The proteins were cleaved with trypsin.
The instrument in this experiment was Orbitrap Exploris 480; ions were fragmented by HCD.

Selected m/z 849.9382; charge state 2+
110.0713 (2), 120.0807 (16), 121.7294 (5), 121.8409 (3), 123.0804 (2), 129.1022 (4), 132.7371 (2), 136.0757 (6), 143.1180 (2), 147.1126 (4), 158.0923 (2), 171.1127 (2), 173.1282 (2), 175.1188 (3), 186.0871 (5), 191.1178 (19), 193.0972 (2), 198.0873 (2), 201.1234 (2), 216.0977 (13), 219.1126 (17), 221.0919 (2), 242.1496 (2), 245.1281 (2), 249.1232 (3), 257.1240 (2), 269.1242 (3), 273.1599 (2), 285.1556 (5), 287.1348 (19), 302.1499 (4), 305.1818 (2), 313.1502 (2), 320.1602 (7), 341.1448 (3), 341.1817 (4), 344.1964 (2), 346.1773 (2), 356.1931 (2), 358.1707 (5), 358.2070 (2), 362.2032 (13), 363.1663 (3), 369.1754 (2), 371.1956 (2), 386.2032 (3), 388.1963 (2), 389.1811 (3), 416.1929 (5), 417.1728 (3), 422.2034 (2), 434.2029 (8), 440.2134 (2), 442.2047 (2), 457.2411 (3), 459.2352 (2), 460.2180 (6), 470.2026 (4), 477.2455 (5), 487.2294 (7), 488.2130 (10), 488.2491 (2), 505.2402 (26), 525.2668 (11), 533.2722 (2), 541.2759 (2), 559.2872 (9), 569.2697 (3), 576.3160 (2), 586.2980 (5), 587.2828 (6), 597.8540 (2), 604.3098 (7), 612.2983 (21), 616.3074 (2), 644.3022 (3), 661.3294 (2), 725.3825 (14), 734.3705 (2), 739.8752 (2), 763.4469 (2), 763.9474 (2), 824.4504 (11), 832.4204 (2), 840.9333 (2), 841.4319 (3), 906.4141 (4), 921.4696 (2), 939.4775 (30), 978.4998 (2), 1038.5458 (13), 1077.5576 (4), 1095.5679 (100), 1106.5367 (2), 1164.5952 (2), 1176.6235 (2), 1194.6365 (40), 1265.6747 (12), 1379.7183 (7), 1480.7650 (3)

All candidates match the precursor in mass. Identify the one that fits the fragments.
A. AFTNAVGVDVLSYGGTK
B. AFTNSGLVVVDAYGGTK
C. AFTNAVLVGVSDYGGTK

AFTNAVGVDVLSYGGTK, choice A. The b and y ion matches total 20 for A, 10 for B and 15 for C.

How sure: secure
Annotated peaks: 1095.57 [y11], 1194.64 [y12], 939.48 [y9], 505.24 [b5], 612.30 [y6], 191.12 [a2], 287.13 [internal TNA], 219.11 [b2], 120.08 [imm(F)], 725.38 [y7], 1038.55 [y10], 362.20 [y4], 216.10 [internal TN], 1265.67 [y13], 525.27 [y5], 824.45 [y8], 488.21 [b5-NH3], 434.20 [b4], 320.16 [b3], 487.23 [b5-H2O], 604.31 [b6], 1379.72 [y14], 587.28 [b6-NH3], 136.08 [imm(Y)], 416.19 [b4-H2O], 477.25 [a5], 186.09 [internal NA], 586.30 [b6-H2O], 285.16 [internal NAV], 302.15 [b3-H2O], 1077.56 [y11-H2O], 129.10 [y1-H2O], 147.11 [y1], 841.43 [parent-NH3++], 1480.77 [y15], 386.20 [internal TNAV], 644.30 [b7-NH3], 417.17 [b4-NH3], 269.12 [internal TNA-H2O], 363.17 [internal FTN], 249.12 [internal FT], 305.18 [y3], 193.10 [internal YG-CO], 576.32 [a6], 661.33 [b7], 840.93 [parent-H2O++], 158.09 [internal NA-CO], 198.09 [internal TN-H2O], 201.12 [internal LS], 1176.62 [y12-H2O], 921.47 [y9-H2O], 173.13 [internal LS-CO], 344.20 [y4-H2O], 221.09 [internal YG], 143.12 [internal AV-CO], 171.11 [internal AV]